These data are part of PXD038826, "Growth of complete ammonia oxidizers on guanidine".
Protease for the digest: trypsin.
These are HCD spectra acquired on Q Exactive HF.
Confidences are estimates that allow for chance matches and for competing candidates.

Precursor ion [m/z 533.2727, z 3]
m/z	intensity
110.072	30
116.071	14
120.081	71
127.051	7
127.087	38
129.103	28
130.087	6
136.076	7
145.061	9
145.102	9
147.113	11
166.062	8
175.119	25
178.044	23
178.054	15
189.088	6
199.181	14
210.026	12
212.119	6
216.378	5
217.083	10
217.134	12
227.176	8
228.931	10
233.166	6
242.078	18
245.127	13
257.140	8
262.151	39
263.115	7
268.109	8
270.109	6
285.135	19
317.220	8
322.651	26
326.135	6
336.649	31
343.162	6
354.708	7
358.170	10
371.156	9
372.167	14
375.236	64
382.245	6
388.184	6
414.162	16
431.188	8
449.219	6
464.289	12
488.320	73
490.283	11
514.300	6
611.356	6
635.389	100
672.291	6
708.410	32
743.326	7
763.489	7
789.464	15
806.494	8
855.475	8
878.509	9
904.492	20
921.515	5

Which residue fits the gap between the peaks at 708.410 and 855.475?
The gap equals 147.065 and corresponds to phenylalanine (F), which has a residue mass of 147.068.

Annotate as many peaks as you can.
y1	147.113
y3	317.220
y4	464.289
y5	611.356
y6	708.410
y6++	354.708
y7	855.475
b2	285.135
b5	672.291
b5++	336.649
b6	743.326
b6++	372.167
y1-H2O	129.103
y1-NH3	130.087
a2	257.140
internal PFFG	449.219
immonium H	110.072
immonium F	120.081
immonium Y	136.076

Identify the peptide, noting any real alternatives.
FHYSHAFPFFGLK
Confidence: 0.99

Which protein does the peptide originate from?
Putative Iron(III) dicitrate transport protein FecA (NITINOP_1884, A0A0S4KUJ1), residues 401 to 413.

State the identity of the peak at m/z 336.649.
Ion: b5++. m/z: 336.649. Corresponds to the first 5 residues (FHYSH), charge 2+.

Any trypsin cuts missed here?
Missed cleavages: none.